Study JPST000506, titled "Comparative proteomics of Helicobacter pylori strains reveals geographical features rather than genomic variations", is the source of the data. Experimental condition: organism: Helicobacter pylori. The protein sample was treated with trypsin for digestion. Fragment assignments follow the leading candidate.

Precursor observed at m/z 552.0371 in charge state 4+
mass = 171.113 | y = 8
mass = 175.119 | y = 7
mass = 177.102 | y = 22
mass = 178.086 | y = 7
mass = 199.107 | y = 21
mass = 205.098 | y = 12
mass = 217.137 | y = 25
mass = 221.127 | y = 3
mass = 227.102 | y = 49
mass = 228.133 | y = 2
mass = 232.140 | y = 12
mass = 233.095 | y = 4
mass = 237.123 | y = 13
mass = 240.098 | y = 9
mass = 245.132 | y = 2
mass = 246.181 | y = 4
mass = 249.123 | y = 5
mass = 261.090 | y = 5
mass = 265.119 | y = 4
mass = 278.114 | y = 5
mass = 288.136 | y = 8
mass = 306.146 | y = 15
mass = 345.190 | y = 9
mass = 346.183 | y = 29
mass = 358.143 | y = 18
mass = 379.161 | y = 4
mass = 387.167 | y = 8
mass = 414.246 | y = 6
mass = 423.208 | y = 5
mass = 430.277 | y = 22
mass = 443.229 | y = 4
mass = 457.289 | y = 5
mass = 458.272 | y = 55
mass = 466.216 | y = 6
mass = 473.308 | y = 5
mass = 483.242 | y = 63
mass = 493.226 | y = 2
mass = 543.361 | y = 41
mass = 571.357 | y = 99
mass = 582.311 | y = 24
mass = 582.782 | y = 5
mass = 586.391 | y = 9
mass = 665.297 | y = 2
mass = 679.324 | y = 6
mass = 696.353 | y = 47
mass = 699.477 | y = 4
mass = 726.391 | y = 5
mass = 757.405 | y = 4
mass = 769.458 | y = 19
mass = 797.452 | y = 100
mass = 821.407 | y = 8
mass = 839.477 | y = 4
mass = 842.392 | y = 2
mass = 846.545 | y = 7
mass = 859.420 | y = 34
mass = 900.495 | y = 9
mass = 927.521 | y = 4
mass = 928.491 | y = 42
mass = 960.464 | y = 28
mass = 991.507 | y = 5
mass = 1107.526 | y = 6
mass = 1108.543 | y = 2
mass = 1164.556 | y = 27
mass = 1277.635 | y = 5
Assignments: 171.11 IG internal, 175.12 y1, 177.10 GF-CO internal, 199.11 PE-CO internal, 205.10 GF internal, 217.14 MI-CO internal, 221.13 b4-NH3²⁺, 227.10 PE internal, 232.14 y2, 233.10 EM-CO internal, 237.12 TY-CO internal, 245.13 MI internal, 249.12 FT internal, 261.09 EM internal, 265.12 TY internal, 278.11 YN internal, 288.14 GFT-H2O internal, 306.15 GFT internal, 345.19 b3, 346.18 y3, 358.14 PEM internal, 379.16 TYN internal, 430.28 a4, 458.27 b4, 466.22 y4-NH3, 483.24 y4, 543.36 a5, 571.36 b5, 582.31 y5, 582.78 y10²⁺, 679.32 y6-NH3, 696.35 y6, 769.46 a7, 797.45 b7, 842.39 y7-NH3, 859.42 y7, 900.50 a8, 928.49 b8, 960.46 y8, 1107.53 y9, 1164.56 y10, 1277.64 y11
Best match: RSTILPEMIGFTYNVHNGR
Reliability: 0.99
Elemental formula: C97H153N29O28S; Calculated monoisotopic mass: 2204.1161 Da; Intensity explained: 89%; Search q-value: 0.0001; Protein: Small ribosomal subunit protein uS19 (rpsS, P56026); Protein positions: 37-55; Organism: Helicobacter pylori; Order not shown by the fragments: R1-T3, P6-E7